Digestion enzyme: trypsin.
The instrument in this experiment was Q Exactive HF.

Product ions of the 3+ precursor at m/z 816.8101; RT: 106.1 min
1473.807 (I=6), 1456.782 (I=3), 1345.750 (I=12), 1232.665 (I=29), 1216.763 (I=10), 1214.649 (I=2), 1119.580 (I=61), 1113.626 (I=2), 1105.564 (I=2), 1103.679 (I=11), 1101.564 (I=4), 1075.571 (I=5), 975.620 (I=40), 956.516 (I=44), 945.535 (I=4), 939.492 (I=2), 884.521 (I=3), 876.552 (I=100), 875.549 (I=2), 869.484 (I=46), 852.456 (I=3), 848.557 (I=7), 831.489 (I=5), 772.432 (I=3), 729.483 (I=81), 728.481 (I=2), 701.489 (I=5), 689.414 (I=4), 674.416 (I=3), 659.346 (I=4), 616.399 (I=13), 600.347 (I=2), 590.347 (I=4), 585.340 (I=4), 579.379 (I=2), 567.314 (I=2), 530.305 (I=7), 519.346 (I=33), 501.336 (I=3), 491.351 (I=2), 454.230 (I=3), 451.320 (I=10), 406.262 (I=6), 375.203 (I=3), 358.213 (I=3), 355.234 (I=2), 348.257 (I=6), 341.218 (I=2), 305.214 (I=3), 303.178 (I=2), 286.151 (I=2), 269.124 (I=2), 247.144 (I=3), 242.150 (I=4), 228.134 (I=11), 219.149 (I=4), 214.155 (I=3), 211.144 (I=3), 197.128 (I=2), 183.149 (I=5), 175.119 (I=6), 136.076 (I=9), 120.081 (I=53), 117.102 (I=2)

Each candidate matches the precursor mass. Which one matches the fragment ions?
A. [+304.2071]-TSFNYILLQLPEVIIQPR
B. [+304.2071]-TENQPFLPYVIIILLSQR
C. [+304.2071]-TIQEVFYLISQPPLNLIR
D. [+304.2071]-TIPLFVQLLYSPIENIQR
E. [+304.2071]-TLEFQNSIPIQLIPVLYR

Answer: D
Looking at matched b and y ions, we get 2 for A, 3 for B, 3 for C, 19 for D and 3 for E.

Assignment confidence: 99%
Labelled peaks:
175.119	y1
303.178	y2
530.305	y4
659.346	y5
772.432	y6
869.484	y7
956.516	y8
1119.580	y9
1232.665	y10
1345.750	y11
1473.807	y12
406.262	b1
519.346	b2
616.399	b3
729.483	b4
876.552	b5
975.620	b6
1103.679	b7
1216.763	b8
286.151	y2-NH3
852.456	y7-NH3
939.492	y8-NH3
1101.564	y9-H2O
1214.649	y10-H2O
1456.782	y12-NH3
501.336	b2-H2O
491.351	a2
701.489	a4
848.557	a5
183.149	int IP-CO
211.144	int IP
214.155	int QL-CO
219.149	int FV-CO
228.134	int VQ
242.150	int QL
247.144	int FV
341.218	int VQL
355.234	int QLL
358.213	int PLF
375.203	int FVQ
454.230	int PIEN
567.314	int PIENI
585.340	int PLFVQ
120.081	F immonium
136.076	Y immonium
305.214	cleaved tag